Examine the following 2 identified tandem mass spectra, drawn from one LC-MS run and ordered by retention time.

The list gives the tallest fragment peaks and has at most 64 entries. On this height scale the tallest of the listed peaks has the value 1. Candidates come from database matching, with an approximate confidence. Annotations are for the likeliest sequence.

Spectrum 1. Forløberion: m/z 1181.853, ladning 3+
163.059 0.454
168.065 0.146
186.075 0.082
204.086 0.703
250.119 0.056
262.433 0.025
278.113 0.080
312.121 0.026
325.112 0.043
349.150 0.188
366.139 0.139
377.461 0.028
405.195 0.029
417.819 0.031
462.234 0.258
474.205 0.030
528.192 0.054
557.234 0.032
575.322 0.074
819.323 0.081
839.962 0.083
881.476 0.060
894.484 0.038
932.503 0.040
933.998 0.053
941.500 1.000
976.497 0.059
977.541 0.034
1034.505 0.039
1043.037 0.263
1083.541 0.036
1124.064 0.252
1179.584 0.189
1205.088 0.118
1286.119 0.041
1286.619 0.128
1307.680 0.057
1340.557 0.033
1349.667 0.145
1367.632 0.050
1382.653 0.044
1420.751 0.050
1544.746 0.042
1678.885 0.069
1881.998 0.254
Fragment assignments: [(278.113, "b(2)"), (349.150, "b(3)"), (462.234, "b(4)"), (575.322, "b(5)"), (250.119, "a(2)"), (168.065, "HexNAc-2H2O oxonium"), (186.075, "HexNAc-H2O oxonium"), (204.086, "HexNAc oxonium"), (366.139, "HexHexNAc oxonium"), (528.192, "Hex2HexNAc oxonium"), (839.962, "Y0(2+)"), (941.500, "Y1(2+)"), (1043.037, "Y2(2+)"), (1124.064, "Y3(2+)"), (1205.088, "Y4(2+)"), (1286.119, "Y5(2+)"), (1881.998, "Y1")]
Assignment: NYAIIKPIGFN(+1864.63)ETAK [0.90]
Explained intensity: 66% | Bonds covered: 4 of 14 | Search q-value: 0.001 | Order not shown by the fragments: N1-Y2, K6-K15

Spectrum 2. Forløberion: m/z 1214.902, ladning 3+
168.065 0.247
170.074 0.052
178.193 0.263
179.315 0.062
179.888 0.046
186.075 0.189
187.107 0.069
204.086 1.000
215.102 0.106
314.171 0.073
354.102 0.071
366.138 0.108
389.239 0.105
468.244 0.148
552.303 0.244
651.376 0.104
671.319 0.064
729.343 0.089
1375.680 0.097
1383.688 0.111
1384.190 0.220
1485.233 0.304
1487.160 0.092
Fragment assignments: [(389.239, "y(3)"), (552.303, "y(4)"), (651.376, "y(5)"), (215.102, "b(2)"), (314.171, "b(3)"), (729.343, "b(8)"), (468.244, "b(5)-H2O"), (187.107, "a(2)"), (168.065, "HexNAc-2H2O oxonium"), (186.075, "HexNAc-H2O oxonium"), (204.086, "HexNAc oxonium"), (366.138, "HexHexNAc oxonium"), (1383.688, "Y0(2+)"), (1485.233, "Y1(2+)"), (1384.190, "Y0(2+) M+1")]
Assignment: DVVTAAGDMLKDNATEEEILVYLEK, glycosylated (about 876 Da of glycan, composition uncertain) [0.90]

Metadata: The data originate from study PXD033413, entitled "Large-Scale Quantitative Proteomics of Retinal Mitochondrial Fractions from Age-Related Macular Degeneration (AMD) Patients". Species of origin: Homo sapiens. Experimental condition: material: retinal pigment epithelium, organelle-enriched fraction; clinical group: no AMD (Minnesota Grading System stage 1). The protease here was trypsin. Data acquired on Orbitrap Fusion Lumos.